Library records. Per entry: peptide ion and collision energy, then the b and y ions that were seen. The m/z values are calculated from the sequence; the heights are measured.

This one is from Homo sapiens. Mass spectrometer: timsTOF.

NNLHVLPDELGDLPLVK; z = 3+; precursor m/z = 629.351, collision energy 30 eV
(371.229, 11) (y7++)
(456.318, 25) (y4+)
(479.236, 17) (b4+)
(516.759, 28) (b9++)
(569.402, 21) (y5+)
(578.305, 28) (b5+)
(598.332, 51) (y11++)
(684.429, 37) (y6+)
(691.389, 37) (b6+)
(715.867, 24) (b13++)
(741.451, 100) (y7+)
(854.535, 27) (y8+)
(903.468, 6) (b8+)
(983.577, 22) (y9+)
(1032.511, 38) (b9+)
(1145.595, 21) (b10+)
(1195.657, 26) (y11+)
(1317.643, 9) (b12+)

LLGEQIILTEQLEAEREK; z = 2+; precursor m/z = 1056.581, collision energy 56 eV
(413.239, 24) (b4+)
(432.257, 90) (y3+)
(541.298, 46) (b5+)
(561.299, 84) (y4+)
(632.336, 80) (y5+)
(654.382, 100) (b6+)
(761.379, 73) (y6+)
(767.466, 63) (b7+)
(874.463, 89) (y7+)
(880.550, 11) (b8+)
(1002.521, 58) (y8+)
(1131.564, 57) (y9+)
(1232.612, 23) (y10+)
(1345.696, 66) (y11+)

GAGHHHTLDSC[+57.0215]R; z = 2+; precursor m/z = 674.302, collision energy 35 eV
(323.146, 47) (b4+)
(335.150, 52) (y2+)
(422.182, 100) (y3+)
(460.205, 84) (b5+)
(537.209, 76) (y4+)
(650.293, 64) (y5+)
(698.312, 76) (b7+)
(751.340, 56) (y6+)
(888.399, 90) (y7+)
(926.423, 85) (b9+)
(1025.458, 32) (y8+)

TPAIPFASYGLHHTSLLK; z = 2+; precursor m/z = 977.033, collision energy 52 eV
(270.145, 64) (b3+)
(383.229, 47) (b4+)
(460.313, 28) (y4+)
(698.387, 13) (b7+)
(698.420, 34) (y6+)
(785.419, 26) (b8+)
(835.478, 14) (y7+)
(1005.584, 48) (y9+)
(1168.647, 40) (y10+)
(1255.647, 6) (b12+)
(1255.679, 100) (y11+)
(1326.716, 5) (y12+)

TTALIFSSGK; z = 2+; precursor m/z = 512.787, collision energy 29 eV
(274.140, 40) (b3+)
(291.166, 29) (y3+)
(378.198, 26) (y4+)
(387.224, 28) (b4+)
(525.267, 59) (y5+)
(638.351, 100) (y6+)
(751.435, 35) (y7+)
(822.472, 56) (y8+)
(923.520, 23) (y9+)

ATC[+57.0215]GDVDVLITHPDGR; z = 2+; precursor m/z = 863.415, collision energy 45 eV
(347.167, 47) (y3+)
(444.220, 48) (y4+)
(505.171, 28) (b5+)
(581.279, 21) (y5+)
(682.327, 41) (y6+)
(719.266, 44) (b7+)
(795.411, 32) (y7+)
(818.335, 19) (b8+)
(908.495, 100) (y8+)
(1007.563, 48) (y9+)
(1122.590, 21) (y10+)
(1145.551, 8) (b11+)
(1393.707, 41) (y13+)

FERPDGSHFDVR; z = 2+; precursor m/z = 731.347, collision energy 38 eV
(274.187, 100) (y2+)
(433.219, 66) (b3+)
(645.299, 37) (b5+)
(702.321, 32) (b6+)
(789.353, 24) (b7+)
(817.395, 33) (y7+)
(926.411, 31) (b8+)
(1029.475, 35) (y9+)
(1188.507, 34) (b10+)

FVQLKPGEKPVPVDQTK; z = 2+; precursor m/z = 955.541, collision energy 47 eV
(375.203, 100) (b3+)
(376.219, 77) (y3+)
(488.287, 27) (b4+)
(491.246, 52) (y4+)
(590.314, 25) (y5+)
(616.382, 46) (b5+)
(687.367, 65) (y6+)
(770.456, 6) (b7+)
(883.488, 31) (y8+)
(1027.594, 33) (b9+)
(1197.647, 33) (y11+)
(1535.879, 7) (y14+)